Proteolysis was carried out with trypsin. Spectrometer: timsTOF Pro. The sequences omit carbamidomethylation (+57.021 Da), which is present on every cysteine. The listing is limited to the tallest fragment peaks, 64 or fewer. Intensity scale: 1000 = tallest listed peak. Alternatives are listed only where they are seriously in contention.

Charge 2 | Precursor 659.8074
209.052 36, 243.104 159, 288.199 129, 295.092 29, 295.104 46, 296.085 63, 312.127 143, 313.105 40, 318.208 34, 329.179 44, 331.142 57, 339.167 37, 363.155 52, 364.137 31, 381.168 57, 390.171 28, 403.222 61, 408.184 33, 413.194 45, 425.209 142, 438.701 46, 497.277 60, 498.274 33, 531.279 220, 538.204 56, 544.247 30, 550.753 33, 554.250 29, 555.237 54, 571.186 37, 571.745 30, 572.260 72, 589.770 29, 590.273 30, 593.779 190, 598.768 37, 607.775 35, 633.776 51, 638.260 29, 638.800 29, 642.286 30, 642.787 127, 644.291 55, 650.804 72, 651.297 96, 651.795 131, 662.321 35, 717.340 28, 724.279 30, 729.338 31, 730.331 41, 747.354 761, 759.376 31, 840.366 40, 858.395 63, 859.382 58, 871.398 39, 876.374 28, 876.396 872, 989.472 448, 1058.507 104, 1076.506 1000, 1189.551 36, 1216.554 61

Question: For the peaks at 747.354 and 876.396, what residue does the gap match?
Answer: Gap 129.042: glutamate (E), residue mass 129.043.

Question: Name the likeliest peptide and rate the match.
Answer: NQSLESEQDLR (firm, 99%)

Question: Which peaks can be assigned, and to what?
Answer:
- b2, 243.104
- y2, 288.199
- b3-H2O, 312.127
- b3-NH3, 313.105
- internal-QSL, 329.179
- y3, 403.222
- b4-H2O, 425.209
- y7²⁺, 438.701
- y4, 531.279
- b5-H2O, 554.250
- b5-NH3, 555.237
- b5, 572.260
- y10-H2O²⁺, 593.779
- prec-H2O²⁺, 650.804
- prec-NH3²⁺, 651.297
- prec-NH3²⁺ M+1, 651.795
- y6-H2O, 729.338
- y6-NH3, 730.331
- y6, 747.354
- y7-H2O, 858.395
- y7, 876.396
- y8, 989.472
- y9-H2O, 1058.507
- y9, 1076.506

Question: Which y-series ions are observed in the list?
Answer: y2, y3, y4, y6, y7, y8 and y9.

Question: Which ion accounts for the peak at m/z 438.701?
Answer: Identity of m/z 438.701: y7²⁺ - the last 7 residues (ESEQDLR), charge 2+.